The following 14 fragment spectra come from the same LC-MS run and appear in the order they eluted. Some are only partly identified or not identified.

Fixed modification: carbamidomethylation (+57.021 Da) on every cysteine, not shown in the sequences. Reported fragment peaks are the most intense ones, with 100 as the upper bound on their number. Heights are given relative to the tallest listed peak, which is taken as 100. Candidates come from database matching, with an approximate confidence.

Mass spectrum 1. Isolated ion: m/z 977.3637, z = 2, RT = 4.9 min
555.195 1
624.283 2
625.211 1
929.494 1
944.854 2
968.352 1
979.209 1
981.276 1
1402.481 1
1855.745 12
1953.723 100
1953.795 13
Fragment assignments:
555.20 b5
624.28 y6
968.35 parent-H2O++
1953.72 parent
Candidates, best first: {"RGS[Phospho]SSSS[Phospho]PEHSASSDSTK": "10%", "RGSSS[Phospho]SS[Phospho]PEHSASSDSTK": "10%", "RGSS[Phospho]SSS[Phospho]PEHSASSDSTK": "5%", "none of these": "75%"}
The fragments leave the site open.
Precursor neutral mass: 1952.713 Da

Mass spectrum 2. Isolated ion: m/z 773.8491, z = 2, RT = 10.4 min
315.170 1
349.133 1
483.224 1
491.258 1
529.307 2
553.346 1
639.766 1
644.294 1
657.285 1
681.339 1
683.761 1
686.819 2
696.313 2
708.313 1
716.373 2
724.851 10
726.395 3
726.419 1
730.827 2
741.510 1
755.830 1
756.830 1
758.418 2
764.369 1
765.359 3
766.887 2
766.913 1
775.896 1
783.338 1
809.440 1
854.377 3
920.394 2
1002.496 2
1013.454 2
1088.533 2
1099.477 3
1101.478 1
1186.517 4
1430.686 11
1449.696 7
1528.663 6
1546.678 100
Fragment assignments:
529.31 y4
681.34 y14-H3PO4++
686.82 y13++
696.31 y5
724.85 parent-H3PO4++
783.34 y6
854.38 y7
920.39 b11-H3PO4
1088.53 y11-H3PO4
1099.48 y10
1186.52 y11
1546.68 parent
Candidates, best first: {"SSSVSSSAASS[Phospho]PERK": "85%", "none of these": "15%"}
Cleavages seen: 7 of 14; Protein match: PH-interacting protein (PHIP, Q8WWQ0); Organism: Homo sapiens; Precursor neutral mass: 1545.684 Da

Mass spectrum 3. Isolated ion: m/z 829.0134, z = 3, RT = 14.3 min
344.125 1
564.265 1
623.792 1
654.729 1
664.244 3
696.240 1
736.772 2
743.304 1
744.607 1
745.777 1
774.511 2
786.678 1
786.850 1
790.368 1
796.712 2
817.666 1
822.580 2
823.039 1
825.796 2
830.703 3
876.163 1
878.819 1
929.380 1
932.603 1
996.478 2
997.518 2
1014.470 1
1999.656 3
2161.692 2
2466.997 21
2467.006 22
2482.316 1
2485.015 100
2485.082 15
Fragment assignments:
623.79 y11++
654.73 b11-H2O++
736.77 b12-NH3++
996.48 y9
2485.02 parent
Candidates, best first: {"EQSSY[Phospho]HGNQQSYPQEVHGSSR": "35%", "EQSS[Phospho]YHGNQQSYPQEVHGSSR": "10%", "EQS[Phospho]SYHGNQQSYPQEVHGSSR": "5%", "none of these": "50%"}
The fragments leave the site open.
Precursor neutral mass: 2484.018 Da

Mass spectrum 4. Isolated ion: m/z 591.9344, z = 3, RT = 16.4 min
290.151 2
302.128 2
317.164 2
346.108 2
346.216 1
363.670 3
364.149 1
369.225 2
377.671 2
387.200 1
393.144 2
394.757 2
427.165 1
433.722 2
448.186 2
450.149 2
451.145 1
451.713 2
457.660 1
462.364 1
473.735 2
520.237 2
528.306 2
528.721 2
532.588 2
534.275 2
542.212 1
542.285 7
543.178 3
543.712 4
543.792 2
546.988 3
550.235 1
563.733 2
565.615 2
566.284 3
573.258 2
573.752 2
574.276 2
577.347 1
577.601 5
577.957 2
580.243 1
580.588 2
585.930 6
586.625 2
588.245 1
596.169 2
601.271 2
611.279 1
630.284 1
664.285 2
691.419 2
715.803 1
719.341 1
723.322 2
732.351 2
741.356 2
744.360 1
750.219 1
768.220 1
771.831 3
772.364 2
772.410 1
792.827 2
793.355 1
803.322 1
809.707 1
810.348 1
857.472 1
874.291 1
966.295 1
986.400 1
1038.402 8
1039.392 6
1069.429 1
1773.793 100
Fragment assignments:
377.67 b7-NH3++
387.20 b3
433.72 b8-H2O++
542.29 y5-H2O
573.26 b5
585.93 parent-H2O+++
601.27 y10++
771.83 b13++
803.32 y6
986.40 y8-NH3
1773.79 parent
Candidates, best first: {"RTEEGPTLSY[Phospho]GRDGR": "70%", "RTEEGPT[Phospho]LSYGRDGR": "15%"}
The fragments leave the site open.
Protein match: Matrin-3 (MATR3, P43243); Organism: Homo sapiens; Precursor neutral mass: 1772.781 Da

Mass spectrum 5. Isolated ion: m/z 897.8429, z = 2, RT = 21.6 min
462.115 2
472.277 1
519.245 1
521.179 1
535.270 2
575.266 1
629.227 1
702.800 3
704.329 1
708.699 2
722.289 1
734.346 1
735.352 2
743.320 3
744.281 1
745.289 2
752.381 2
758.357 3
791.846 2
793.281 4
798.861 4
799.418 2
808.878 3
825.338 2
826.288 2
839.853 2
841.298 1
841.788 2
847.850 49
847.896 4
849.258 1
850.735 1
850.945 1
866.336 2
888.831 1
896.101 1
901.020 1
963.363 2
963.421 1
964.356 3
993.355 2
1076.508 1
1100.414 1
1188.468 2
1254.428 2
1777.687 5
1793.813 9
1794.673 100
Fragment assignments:
521.18 y3
734.35 b7-H3PO4
841.30 y13++
849.26 y6-NH3
888.83 parent-H2O++
963.36 y7
1100.41 y8
1794.67 parent
Candidates, best first: {"LPSSET[Phospho]HPEESMY[Phospho]K": "50%", "LPSSET[Phospho]HPEES[Phospho]MYK": "10%", "LPS[Phospho]SETHPEESMY[Phospho]K": "10%", "LPS[Phospho]SETHPEES[Phospho]MYK": "10%", "none of these": "20%"}
The fragments leave the site open.
Precursor neutral mass: 1793.671 Da

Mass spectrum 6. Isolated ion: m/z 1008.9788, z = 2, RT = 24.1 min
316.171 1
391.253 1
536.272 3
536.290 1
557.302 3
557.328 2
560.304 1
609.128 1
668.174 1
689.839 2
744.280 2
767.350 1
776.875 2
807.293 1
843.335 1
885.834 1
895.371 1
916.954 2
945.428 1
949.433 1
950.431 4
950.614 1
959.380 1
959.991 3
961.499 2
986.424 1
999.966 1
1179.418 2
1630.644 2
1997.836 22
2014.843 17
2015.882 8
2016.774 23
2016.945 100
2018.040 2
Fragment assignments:
536.27 y4
959.99 parent-H3PO4++
999.97 parent-H2O++
2016.95 parent
Candidates, best first: {"AQGEPVAGHES[Phospho]PKIPYEK": "60%", "none of these": "40%"}
Precursor neutral mass: 2015.943 Da

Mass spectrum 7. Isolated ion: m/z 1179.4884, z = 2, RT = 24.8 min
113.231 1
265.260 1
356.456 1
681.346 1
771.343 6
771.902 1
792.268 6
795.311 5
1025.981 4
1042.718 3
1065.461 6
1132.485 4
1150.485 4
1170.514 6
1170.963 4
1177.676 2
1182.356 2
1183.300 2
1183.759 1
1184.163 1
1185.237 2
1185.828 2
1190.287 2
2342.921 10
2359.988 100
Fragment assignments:
771.34 b7
792.27 y6
1170.96 parent-NH3++
Candidates, best first: {"DDIIENAPTTHTEEY[Phospho]SGEEK": "30%", "DDIIENAPTTHTEEYS[Phospho]GEEK": "20%", "none of these": "50%"}
The fragments leave the site open.
Precursor neutral mass: 2356.962 Da

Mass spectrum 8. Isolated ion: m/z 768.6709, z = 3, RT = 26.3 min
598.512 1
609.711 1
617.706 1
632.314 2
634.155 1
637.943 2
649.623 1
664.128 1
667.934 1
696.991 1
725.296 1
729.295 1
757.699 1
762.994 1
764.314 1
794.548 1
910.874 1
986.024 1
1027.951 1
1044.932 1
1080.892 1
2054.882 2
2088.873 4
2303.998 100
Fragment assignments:
762.99 parent-NH3+++
1044.93 y16++
2088.87 y16
2304.00 parent
Candidates, best first: {"SKEEYQQTWY[Phospho]HEGPNSLK": "35%", "SKEEY[Phospho]QQTWYHEGPNSLK": "20%", "none of these": "45%"}
The fragments leave the site open.
Precursor neutral mass: 2302.991 Da

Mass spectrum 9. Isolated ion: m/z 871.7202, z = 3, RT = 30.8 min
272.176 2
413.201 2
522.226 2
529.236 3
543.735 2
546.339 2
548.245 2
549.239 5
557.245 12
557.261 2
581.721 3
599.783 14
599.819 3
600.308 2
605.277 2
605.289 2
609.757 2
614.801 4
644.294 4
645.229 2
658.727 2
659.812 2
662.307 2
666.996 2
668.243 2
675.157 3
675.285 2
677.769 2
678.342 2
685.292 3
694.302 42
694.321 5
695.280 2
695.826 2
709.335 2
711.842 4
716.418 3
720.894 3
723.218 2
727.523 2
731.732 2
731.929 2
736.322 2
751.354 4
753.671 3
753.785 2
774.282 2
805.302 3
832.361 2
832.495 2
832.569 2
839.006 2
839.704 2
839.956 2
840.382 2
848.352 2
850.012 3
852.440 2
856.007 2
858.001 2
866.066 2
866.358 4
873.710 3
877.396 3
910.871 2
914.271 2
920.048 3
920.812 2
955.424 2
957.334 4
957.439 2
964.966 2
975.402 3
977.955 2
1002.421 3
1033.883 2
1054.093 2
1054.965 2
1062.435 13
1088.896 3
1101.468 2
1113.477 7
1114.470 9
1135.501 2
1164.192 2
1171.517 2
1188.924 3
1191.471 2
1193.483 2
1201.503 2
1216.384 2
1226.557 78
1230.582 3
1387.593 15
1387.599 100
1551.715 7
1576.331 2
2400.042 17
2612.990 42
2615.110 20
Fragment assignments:
272.18 y2
413.20 int PVES
548.25 b9-H2O++
557.25 b9++
605.28 b10-NH3++
644.29 y6
662.31 b11++
685.29 y13-H2O++
694.30 y13++
711.84 b12++
840.38 b6
877.40 b15++
975.40 y9
1062.44 y10
1113.48 b9
1171.52 b21++
1191.47 y11
1226.56 b10
1387.60 y13
1551.72 b13
2400.04 y21
Candidates, best first: {"NVNIY[Phospho]RDSAIPVESDTDDEGAPR": "99%"}
Cleavages seen: 11 of 22; Protein match: 60S ribosomal export protein NMD3 (NMD3, Q96D46); Organism: Homo sapiens; Precursor neutral mass: 2612.139 Da

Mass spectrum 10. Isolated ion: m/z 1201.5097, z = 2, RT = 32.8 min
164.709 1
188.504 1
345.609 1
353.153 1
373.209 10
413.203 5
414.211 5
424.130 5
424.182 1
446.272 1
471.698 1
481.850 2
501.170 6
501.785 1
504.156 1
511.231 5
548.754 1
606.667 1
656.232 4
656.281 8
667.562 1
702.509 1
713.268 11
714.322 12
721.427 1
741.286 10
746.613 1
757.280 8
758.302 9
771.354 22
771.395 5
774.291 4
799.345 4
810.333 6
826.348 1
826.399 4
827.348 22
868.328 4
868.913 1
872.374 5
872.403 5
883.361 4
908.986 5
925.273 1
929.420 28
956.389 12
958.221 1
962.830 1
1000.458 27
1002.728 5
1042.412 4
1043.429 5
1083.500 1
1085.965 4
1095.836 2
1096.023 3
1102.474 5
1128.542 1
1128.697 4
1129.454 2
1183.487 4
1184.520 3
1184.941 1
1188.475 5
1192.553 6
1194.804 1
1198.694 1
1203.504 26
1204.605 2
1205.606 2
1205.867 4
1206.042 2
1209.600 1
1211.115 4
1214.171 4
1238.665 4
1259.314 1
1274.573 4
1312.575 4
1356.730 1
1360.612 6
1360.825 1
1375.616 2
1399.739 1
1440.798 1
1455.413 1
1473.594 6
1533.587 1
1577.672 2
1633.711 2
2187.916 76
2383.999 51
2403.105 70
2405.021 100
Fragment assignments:
373.21 y3
413.20 b4
656.23 b5
714.32 y6
741.29 int PTY[Phospho]GLE
771.35 y7
826.35 b7
872.40 y8
929.42 y9
1000.46 y10
1042.41 b9
1129.45 b10
1360.61 y13
1473.59 b13
2187.92 y20
Candidates, best first: {"VDPTY[Phospho]GLESSCIAGTGPDEPEK": "99%"}
Cleavages seen: 12 of 21; Protein match: SWI/SNF complex subunit SMARCC1 (SMARCC1, Q92922); Organism: Homo sapiens; Precursor neutral mass: 2401.005 Da

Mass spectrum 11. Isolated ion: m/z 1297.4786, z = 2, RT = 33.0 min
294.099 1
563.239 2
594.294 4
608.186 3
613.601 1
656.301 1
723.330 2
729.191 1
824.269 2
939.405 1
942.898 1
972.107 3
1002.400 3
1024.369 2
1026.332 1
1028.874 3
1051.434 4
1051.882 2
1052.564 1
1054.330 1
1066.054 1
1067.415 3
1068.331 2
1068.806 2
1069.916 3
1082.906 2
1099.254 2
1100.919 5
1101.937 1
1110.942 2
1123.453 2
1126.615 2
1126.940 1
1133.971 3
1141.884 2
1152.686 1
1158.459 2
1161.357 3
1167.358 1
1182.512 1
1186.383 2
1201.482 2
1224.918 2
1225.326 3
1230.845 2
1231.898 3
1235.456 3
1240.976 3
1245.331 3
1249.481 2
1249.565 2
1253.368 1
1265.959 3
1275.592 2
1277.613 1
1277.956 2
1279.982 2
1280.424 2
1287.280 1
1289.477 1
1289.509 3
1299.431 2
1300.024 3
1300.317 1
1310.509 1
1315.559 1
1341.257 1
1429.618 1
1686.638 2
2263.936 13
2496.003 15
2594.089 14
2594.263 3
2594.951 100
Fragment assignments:
594.29 y5
723.33 y6
939.41 y8
1100.92 y18++
1158.46 y19++
1167.36 b9
1280.42 b10
Candidates, best first: {"DYDVY[Phospho]SDNDICSQESEDNFAK": "65%", "DYDVYS[Phospho]DNDICSQESEDNFAK": "15%", "none of these": "20%"}
The fragments leave the site open.
Protein match: Zinc finger CCCH domain-containing protein 8 (ZC3H8, Q8N5P1); Organism: Homo sapiens; Precursor neutral mass: 2592.943 Da

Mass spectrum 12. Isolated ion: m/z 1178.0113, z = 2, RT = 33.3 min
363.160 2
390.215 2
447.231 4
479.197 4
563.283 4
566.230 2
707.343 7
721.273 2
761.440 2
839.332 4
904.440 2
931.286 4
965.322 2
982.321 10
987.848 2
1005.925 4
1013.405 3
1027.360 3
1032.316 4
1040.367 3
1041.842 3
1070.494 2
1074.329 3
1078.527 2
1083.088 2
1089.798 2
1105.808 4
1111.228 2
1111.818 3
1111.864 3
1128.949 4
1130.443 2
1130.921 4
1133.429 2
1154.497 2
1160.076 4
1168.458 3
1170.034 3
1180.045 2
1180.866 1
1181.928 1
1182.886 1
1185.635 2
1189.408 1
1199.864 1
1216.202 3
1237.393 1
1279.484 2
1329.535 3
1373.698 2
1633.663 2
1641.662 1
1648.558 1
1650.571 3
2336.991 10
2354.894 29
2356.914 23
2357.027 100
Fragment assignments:
363.16 b3
390.22 y3
447.23 y4
721.27 b7-H2O
982.32 b8
1279.48 b11
1373.70 y13
Candidates, best first: {"FQSDSSSY[Phospho]PTVDSNSLLGQSR": "75%", "FQSDSSS[Phospho]YPTVDSNSLLGQSR": "10%", "none of these": "15%"}
The fragments leave the site open.
Protein match: Serine/arginine repetitive matrix protein 2 (SRRM2, Q9UQ35); Organism: Homo sapiens; Precursor neutral mass: 2354.008 Da

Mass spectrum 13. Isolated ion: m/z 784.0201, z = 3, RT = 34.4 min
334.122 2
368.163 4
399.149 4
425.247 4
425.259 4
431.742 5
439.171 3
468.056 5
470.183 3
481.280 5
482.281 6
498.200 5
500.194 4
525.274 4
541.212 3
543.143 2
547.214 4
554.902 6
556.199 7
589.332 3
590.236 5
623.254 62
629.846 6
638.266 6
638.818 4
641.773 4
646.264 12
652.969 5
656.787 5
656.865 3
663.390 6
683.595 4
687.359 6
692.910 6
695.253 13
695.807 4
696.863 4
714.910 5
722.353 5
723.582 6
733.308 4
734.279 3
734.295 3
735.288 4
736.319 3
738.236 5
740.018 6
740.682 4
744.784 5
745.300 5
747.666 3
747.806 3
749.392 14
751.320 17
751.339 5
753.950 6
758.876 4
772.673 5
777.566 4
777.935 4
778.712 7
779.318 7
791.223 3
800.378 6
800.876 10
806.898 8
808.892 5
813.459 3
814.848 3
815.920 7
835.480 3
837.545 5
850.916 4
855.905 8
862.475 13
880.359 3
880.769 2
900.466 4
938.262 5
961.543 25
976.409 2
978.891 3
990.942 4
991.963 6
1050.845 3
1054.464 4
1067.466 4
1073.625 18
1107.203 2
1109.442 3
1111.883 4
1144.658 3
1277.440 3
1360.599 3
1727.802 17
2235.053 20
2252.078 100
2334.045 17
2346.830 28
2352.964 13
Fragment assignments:
431.74 b8++
439.17 y3
481.28 b9++
525.27 y5-H3PO4
623.25 y5
629.85 b12-H3PO4++
646.26 y11-H3PO4++
695.25 y11++
695.81 y12-H3PO4++
733.31 y6-H2O
734.28 y6-NH3
744.78 y12++
749.39 b7
751.32 y6
800.38 b14++
800.88 b14++ isotope
855.91 b15-NH3++
862.48 b8
880.36 y7
961.54 b9
990.94 b18-H3PO4++
1109.44 y9
1727.80 b15
Candidates, best first: {"RPPSPDVIVLS[Phospho]DNEQPSS[Phospho]PR": "95%"}
Cleavages seen: 8 of 19; Protein match: Transcriptional repressor p66-alpha (GATAD2A, Q86YP4); Organism: Homo sapiens; Precursor neutral mass: 2349.038 Da

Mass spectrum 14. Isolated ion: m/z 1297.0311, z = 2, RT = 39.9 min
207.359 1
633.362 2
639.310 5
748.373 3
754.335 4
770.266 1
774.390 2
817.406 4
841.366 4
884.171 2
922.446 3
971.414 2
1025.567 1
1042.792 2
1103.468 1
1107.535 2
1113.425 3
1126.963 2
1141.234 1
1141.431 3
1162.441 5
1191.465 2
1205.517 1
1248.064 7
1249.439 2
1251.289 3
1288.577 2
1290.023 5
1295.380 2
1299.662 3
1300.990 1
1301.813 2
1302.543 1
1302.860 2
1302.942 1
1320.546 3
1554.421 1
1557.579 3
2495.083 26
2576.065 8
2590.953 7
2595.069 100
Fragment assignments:
633.36 b6
639.31 y5
748.37 b7
754.34 y6
817.41 b8-H2O
841.37 y7
922.45 b9
971.41 y8-NH3
1107.54 b11
1141.43 y20++
1248.06 parent-H3PO4++
1557.58 y13
Candidates, best first: {"LVVGTYDSSNASDS[Phospho]EFSDFETSR": "55%", "LVVGTYDSSNAS[Phospho]DSEFSDFETSR": "30%"}
The fragments leave the site open.
Protein match: Coiled-coil domain-containing protein 8 (CCDC8, Q9H0W5); Organism: Homo sapiens; Precursor neutral mass: 2592.048 Da

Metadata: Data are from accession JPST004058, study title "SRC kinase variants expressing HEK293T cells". The sample under study is from Homo sapiens. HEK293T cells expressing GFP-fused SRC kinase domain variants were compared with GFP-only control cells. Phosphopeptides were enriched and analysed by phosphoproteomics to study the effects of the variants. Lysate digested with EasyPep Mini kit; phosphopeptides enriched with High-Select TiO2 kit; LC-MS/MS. Recorded for this sample: strain: HEK293T; material: cell lysate; extract: TiO2 phosphopeptide enrichment. The protease here was trypsin.